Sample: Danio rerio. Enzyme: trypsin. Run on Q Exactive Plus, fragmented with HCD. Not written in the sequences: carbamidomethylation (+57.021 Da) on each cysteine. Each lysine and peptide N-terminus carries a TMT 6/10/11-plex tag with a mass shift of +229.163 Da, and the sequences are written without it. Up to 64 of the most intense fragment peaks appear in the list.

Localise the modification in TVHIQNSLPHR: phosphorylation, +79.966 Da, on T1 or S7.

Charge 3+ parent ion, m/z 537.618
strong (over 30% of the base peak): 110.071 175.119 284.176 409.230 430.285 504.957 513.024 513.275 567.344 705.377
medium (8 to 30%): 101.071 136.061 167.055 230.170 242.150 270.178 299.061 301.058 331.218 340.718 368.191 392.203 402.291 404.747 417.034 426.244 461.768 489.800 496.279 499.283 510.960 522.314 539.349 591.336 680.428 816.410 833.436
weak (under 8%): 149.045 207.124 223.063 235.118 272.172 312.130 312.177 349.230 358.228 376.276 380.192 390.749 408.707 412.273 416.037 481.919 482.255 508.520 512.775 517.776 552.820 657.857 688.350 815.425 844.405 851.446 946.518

Supporting ion data: b3++ at 284.176, b2+ at 430.285 and b3+ at 567.344. Fit: S7, not T1. Assigned site S7: TVHIQNS(+79.97)LPHR.

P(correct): 99%
Annotation: 567.344 b3+, 110.071 H immonium, 430.285 b2+, 284.176 b3++, 409.230 y3+, 705.377 y6-H3PO4+, 175.119 y1+, 504.957 p-H3PO4+++, 404.747 b5++, 833.436 y7-H3PO4+, 496.279 b7-H3PO4++, 680.428 b4+, 539.349 a3+, 331.218 b1+, 591.336 y5-H3PO4+, 230.170 whole tag, 522.314 y4+, 392.203 y3-NH3+, 101.071 Q immonium, 340.718 b4++, 461.768 b6++, 242.150 int(IQ), 402.291 a2+, 412.273 b2-H2O+, 552.820 b8-H3PO4++, 235.118 int(PH), 946.518 y8-H3PO4+, 207.124 int(PH-CO), 312.177 y2+